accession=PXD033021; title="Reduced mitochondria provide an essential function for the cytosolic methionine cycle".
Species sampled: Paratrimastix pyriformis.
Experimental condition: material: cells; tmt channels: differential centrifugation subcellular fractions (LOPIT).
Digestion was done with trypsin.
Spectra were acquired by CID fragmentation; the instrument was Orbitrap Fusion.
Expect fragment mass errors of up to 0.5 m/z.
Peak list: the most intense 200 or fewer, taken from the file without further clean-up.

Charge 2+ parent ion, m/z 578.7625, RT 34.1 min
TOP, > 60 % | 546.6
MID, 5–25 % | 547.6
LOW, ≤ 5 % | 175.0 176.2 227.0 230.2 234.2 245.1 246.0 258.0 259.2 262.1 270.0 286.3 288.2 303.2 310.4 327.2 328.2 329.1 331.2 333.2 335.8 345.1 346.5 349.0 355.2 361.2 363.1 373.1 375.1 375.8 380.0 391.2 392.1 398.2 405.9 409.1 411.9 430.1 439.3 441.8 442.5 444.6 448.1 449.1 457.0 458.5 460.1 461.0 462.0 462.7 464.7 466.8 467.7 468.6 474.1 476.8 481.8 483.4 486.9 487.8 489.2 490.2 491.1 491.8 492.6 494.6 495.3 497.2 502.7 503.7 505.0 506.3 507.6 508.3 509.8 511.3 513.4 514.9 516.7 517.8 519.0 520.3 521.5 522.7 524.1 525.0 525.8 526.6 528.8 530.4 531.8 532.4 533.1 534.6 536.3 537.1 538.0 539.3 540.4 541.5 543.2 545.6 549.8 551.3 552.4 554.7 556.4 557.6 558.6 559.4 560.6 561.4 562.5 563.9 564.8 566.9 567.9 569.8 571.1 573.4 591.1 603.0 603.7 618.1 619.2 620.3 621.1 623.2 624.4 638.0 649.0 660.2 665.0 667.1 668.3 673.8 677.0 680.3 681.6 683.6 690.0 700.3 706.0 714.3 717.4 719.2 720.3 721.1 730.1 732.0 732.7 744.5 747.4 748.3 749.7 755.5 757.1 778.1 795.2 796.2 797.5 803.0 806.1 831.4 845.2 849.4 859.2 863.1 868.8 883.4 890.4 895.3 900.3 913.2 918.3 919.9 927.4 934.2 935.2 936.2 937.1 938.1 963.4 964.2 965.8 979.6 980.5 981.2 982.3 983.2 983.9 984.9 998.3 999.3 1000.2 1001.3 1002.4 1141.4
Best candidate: [+229.1629]-MEEEM[+15.9949]SR, 0.90
Modified residues: a TMT 6/10/11-plex tag on the N-terminus and oxidation on M5 | Calculated monoisotopic mass: 1155.5103 Da | Share of listed intensity explained: 6% | Protein match: Acetyl-CoA synthetase (PAPYR_6378, A0ABQ8UIG0) | Location: 113-119 | Protein's organism: Paratrimastix pyriformis | Precursor neutral mass: 1155.510 Da
Annotated peaks: 538.0 = y4; 748.3 = b4; 569.8 = precursor-H2O^2